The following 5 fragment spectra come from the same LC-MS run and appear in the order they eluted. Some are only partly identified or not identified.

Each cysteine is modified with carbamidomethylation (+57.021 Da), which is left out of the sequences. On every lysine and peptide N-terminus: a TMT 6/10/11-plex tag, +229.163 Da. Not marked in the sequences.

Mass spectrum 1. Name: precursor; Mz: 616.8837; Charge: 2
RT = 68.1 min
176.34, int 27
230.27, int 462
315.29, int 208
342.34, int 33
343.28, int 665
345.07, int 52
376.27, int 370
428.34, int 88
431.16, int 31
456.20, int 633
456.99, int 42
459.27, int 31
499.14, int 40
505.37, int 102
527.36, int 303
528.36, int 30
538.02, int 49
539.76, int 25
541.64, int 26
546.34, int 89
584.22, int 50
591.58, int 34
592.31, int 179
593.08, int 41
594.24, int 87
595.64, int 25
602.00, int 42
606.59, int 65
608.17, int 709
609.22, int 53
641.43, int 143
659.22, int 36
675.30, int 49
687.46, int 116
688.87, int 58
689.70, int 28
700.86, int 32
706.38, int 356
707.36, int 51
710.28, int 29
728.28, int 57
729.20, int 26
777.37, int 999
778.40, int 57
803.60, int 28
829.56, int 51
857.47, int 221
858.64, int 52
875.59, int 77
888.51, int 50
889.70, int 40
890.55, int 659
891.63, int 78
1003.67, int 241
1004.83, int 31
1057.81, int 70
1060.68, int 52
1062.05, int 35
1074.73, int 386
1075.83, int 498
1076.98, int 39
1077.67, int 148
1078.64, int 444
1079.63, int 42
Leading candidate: LIANSEK
ID confidence: secure
Modifications: only the fixed ones
Mass error: -1.1 ppm
Bond coverage: 6 of 6
Taxon: Paratrimastix pyriformis
Fragment matches: 376.27 [y1], 505.37 [y2], 592.31 [y3], 706.38 [y4], 777.37 [y5], 890.55 [y6], 343.28 [b1], 456.20 [b2], 527.36 [b3], 641.43 [b4], 857.47 [b6], 315.29 [a1], 428.34 [a2], 608.17 [precursor-H2O^2+], 528.36 [b3 iso1], 707.36 [y4 iso1], 778.40 [y5 iso1], 858.64 [b6 iso1], 891.63 [y6 iso1]

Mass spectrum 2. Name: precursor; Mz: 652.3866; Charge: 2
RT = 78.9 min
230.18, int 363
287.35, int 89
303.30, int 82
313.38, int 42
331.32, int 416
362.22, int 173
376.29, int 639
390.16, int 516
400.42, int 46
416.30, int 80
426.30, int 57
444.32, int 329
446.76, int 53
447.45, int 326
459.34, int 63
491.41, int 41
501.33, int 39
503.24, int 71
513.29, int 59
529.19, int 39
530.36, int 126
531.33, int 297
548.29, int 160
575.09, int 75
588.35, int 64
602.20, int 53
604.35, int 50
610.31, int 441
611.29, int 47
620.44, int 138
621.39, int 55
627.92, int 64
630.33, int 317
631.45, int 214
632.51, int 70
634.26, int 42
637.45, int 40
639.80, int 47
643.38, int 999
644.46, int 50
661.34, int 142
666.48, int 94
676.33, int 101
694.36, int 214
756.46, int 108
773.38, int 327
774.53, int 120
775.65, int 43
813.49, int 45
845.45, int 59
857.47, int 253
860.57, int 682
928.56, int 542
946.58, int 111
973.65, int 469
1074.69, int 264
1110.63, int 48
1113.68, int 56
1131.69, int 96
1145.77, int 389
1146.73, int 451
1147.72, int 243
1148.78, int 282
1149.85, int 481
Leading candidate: TLSYYAK
ID confidence: secure
Modifications: only the fixed ones
Mass error: -0.2 ppm
Bond coverage: 6 of 6
Taxon: Paratrimastix pyriformis
Fragment matches: 376.29 [y1], 447.45 [y2], 610.31 [y3], 773.38 [y4], 860.57 [y5], 973.65 [y6], 331.32 [b1], 444.32 [b2], 531.33 [b3], 694.36 [b4], 857.47 [b5], 928.56 [b6], 756.46 [y4-NH3], 426.30 [b2-H2O], 513.29 [b3-H2O], 676.33 [b4-H2O], 303.30 [a1], 416.30 [a2], 503.24 [a3], 666.48 [a4], 643.38 [precursor-H2O^2+], 611.29 [y3 iso1], 774.53 [y4 iso1]

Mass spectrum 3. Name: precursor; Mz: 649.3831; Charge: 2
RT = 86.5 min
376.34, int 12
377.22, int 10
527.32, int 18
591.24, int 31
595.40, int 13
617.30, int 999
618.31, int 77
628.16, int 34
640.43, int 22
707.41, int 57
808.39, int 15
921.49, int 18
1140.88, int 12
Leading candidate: M(+15.99)LTPSFK
ID confidence: probable
Modifications: oxidation on M1
Mass error: -0.1 ppm
Bond coverage: 2 of 6
Taxon: Paratrimastix pyriformis
Fragment matches: 376.34 [y1], 707.41 [y4], 591.24 [b3], 640.43 [precursor-H2O^2+]

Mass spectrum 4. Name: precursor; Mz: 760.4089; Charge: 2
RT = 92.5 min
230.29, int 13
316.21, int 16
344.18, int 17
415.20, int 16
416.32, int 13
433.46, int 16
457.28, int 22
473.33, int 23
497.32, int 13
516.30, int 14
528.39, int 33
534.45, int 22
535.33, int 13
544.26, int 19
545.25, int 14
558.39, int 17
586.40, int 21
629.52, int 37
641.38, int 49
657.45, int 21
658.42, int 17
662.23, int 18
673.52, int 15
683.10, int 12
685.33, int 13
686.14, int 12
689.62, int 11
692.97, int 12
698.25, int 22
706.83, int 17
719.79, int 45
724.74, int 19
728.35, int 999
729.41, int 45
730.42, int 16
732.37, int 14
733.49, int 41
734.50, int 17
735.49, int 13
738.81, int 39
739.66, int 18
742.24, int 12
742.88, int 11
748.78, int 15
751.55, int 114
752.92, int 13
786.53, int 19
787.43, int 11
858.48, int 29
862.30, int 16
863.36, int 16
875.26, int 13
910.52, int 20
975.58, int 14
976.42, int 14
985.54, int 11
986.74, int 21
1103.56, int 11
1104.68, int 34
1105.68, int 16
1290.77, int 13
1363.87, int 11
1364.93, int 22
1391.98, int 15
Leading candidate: NELSGALNGLM(+15.99)R
ID confidence: favoured
Close rivals: ARSSTRSPSEGR [outside chance]
More than one peptide fits the precursor and some of the fragments.
Fragment matches for the first candidate: 473.33 [b2], 586.40 [b3], 751.55 [precursor-H2O^2+]

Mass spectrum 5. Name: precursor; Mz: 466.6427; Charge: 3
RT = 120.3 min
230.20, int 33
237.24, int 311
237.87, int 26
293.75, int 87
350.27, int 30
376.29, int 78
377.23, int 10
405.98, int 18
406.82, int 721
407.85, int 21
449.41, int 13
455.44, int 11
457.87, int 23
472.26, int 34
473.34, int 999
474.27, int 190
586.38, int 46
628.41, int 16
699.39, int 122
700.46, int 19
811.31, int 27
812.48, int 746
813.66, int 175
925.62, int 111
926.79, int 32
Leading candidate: VLDAALLPK
ID confidence: secure
Modifications: only the fixed ones
Mass error: +0.2 ppm
Bond coverage: 4 of 8
Taxon: Paratrimastix pyriformis
Fragment matches: 376.29 [y1], 473.34 [y2], 237.24 [y2^2+], 586.38 [y3], 293.75 [y3^2+], 628.41 [b4], 812.48 [b6], 406.82 [b6^2+], 925.62 [b7], 699.39 [b5 or y4], 377.23 [y1 iso1], 474.27 [y2 iso1], 813.66 [b6 iso1], 926.79 [b7 iso1]

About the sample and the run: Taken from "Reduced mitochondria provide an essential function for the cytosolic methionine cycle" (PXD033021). The sample was sourced from Paratrimastix pyriformis. Recorded for this sample: material: cells; tmt channels: differential centrifugation subcellular fractions (LOPIT). The sample was digested using trypsin. Acquisition details: instrument Orbitrap Fusion, fragmentation CID. Fragment masses are of low resolution, good to about 0.5 m/z.